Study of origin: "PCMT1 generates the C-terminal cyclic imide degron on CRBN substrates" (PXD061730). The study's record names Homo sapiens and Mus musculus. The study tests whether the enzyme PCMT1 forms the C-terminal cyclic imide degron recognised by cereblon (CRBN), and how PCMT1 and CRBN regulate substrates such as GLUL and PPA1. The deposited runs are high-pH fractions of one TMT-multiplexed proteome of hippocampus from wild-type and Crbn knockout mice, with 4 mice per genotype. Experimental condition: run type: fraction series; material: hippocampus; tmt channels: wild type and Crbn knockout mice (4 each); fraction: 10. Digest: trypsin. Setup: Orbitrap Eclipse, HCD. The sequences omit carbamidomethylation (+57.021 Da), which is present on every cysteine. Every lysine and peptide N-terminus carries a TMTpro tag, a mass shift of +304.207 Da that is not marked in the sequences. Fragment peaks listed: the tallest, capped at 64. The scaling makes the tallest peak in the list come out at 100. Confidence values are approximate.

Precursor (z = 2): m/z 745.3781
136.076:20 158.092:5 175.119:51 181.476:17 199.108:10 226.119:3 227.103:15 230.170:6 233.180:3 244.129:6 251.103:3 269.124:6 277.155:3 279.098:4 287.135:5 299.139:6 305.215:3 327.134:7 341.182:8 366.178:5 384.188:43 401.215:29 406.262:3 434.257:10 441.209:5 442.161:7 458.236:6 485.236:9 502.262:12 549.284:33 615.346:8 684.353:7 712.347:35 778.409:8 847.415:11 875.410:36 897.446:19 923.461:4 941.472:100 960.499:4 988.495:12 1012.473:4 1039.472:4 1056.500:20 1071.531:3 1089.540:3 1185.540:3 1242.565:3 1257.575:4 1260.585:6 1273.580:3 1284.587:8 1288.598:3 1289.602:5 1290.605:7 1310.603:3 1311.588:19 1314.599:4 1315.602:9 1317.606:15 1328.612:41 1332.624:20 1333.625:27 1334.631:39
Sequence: EDYYLTPER
Confidence in the match: 99%
Also possible: none found
Elemental formula: C61[13C]7H101N13[15N]2O22
Monoisotopic mass: 1488.7421 Da
Error: -0.3 ppm
Matched intensity: 63%
Bond coverage: 7 of 8
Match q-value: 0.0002
Residues the ladder does not order: P7-E8
Interpreted peaks: y(1) 175.119 | y(3) 401.215 | y(4) 502.262 | y(5) 615.346 | y(6) 778.409 | y(7) 941.472 | y(8) 1056.500 | b(1) 434.257 | b(2) 549.284 | b(3) 712.347 | b(4) 875.410 | b(5) 988.495 | b(6) 1089.540 | y(1)-NH3 158.092 | y(2)-NH3 287.135 | y(3)-NH3 384.188 | y(4)-NH3 485.236 | y(7)-H2O 923.461 | y(8)-NH3 1039.472 | b(6)-H2O 1071.531 | a(1) 406.262 | a(3) 684.353 | a(4) 847.415 | a(5) 960.499 | int TP 199.108 | int PE 227.103 | int DY-CO 251.103 | int YL 277.155 | int DY 279.098 | int YY-CO 299.139 | int YY 327.134 | int DYY 442.161 | immonium Y 136.076 | tag ion 305.215